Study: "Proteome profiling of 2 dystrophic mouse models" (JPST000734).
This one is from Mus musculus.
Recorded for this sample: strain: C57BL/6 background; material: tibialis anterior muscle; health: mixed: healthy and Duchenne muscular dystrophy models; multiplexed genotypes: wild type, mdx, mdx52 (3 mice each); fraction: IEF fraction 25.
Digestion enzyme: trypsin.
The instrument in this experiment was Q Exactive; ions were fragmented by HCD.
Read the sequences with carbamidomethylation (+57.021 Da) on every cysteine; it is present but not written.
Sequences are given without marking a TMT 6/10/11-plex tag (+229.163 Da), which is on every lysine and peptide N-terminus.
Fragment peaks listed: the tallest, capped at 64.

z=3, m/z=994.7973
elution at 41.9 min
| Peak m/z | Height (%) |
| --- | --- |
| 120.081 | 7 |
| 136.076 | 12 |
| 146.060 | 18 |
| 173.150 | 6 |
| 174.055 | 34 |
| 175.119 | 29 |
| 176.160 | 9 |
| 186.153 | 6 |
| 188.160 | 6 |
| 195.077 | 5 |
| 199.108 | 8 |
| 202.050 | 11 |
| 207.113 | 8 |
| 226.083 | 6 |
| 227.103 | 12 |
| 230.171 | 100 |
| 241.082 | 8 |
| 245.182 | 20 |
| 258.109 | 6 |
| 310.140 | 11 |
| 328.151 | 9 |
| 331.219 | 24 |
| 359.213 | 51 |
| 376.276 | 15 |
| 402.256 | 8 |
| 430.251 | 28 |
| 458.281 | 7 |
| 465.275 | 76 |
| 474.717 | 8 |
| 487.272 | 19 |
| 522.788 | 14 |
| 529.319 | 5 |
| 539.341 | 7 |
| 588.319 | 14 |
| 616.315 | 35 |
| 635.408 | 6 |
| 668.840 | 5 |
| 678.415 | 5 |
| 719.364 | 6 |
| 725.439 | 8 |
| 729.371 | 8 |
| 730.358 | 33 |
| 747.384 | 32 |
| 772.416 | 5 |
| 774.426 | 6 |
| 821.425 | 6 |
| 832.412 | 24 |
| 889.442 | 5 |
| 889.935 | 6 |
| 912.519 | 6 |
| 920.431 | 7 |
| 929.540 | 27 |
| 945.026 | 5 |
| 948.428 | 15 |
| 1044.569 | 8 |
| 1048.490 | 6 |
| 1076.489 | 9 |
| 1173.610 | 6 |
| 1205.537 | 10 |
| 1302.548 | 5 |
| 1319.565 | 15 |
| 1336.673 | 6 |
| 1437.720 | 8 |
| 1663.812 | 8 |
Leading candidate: EAGENW[+31.9898]QENPETYEDSFYKR
Probability: 0.90
Elemental formula: C125[13C]8H190N30[15N]2O46
Monoisotopic mass: 2981.3721 Da
Explained intensity: 72%
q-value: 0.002
Species: Mus musculus
Precursor neutral mass: 2981.370 Da
Residues the ladder does not order: P10-E11, S16-K19
Interpreted peaks:
m/z 230.17: tag ion
m/z 465.28: y5^2+
m/z 359.21: b1
m/z 616.32: b4
m/z 730.36: b5
m/z 175.12: y1
m/z 430.25: b2
m/z 929.54: y5
m/z 832.41: y11^2+
m/z 331.22: a1
m/z 487.27: b3
m/z 1319.57: b9
m/z 948.43: b6
m/z 522.79: y6^2+
m/z 588.32: a4
m/z 136.08: immonium Y
m/z 227.10: int. PE
m/z 310.14: int. PET-18
m/z 1205.54: b8
m/z 328.15: int. PET
m/z 1076.49: b7
m/z 1663.81: y11
m/z 402.26: a2
m/z 199.11: int. PE-28
m/z 1044.57: y6
m/z 1437.72: y9
m/z 920.43: a6
m/z 120.08: immonium F
m/z 912.52: y5-17
m/z 258.11: int. QE
m/z 719.36: y9^2+
m/z 1336.67: y8
m/z 1173.61: y7
m/z 1048.49: a7
m/z 1302.55: b9-17
m/z 678.42: y3-17
m/z 889.44: y12^2+
m/z 668.84: y8^2+